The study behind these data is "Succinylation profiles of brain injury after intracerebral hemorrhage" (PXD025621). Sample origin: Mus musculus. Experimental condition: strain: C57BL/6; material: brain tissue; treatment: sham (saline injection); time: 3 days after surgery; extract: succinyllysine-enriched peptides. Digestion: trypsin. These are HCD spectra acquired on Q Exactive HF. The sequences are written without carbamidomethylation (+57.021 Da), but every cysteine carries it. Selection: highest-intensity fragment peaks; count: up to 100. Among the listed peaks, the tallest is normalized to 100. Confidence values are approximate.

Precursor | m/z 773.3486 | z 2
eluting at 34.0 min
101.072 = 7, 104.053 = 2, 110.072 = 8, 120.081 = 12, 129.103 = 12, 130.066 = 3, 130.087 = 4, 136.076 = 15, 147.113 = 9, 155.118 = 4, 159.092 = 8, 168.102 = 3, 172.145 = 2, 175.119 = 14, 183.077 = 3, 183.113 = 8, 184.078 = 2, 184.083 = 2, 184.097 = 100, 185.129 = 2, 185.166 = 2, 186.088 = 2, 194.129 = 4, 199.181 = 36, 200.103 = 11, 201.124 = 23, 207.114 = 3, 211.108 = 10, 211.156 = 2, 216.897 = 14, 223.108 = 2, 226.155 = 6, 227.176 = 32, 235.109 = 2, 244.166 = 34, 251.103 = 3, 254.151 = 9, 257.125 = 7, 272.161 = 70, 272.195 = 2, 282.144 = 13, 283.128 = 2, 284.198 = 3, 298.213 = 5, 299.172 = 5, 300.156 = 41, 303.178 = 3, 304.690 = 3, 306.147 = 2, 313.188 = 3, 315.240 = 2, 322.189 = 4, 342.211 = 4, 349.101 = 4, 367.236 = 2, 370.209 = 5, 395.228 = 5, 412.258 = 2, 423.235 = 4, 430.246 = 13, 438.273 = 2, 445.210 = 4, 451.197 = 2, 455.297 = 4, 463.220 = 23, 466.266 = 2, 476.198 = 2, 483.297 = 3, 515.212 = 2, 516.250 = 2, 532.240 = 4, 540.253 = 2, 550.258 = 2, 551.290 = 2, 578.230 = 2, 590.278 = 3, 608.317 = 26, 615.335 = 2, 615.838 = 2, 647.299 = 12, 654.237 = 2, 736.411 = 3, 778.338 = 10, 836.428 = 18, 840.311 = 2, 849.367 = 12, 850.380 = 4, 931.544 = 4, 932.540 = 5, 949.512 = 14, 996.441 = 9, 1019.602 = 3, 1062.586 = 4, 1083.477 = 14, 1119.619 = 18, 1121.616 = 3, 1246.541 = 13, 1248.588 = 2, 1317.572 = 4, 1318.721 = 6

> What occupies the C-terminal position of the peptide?
Lysine, i.e. K.

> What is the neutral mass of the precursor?
1544.683 Da, the result of (m/z minus 1.00728) times 2.

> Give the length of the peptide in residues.
Residue count: 12.

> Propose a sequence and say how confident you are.
K(succ)AYSFAMGCWPK (0.99)

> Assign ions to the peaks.
104.05 immonium M
120.08 immonium F
129.10 y1-H2O
130.09 y1-NH3
136.08 immonium Y
147.11 y1
159.09 immonium W
201.12 a1
207.11 int AY-CO
223.11 int YS-CO
226.16 y2-H2O
235.11 int AY
244.17 y2
251.10 int YS
272.16 a2
282.14 b2-H2O
283.13 b2-NH3
300.16 b2
306.15 int SFA
349.10 int MGC
430.25 y3
445.21 b3-H2O
463.22 b3
532.24 b4-H2O
590.28 y4
647.30 y5
778.34 y6
996.44 y8
1083.48 y9
1246.54 y10
1317.57 y11

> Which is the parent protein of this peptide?
ERI1 exoribonuclease 3 (Eri3, Q8C460), residues 277 to 288.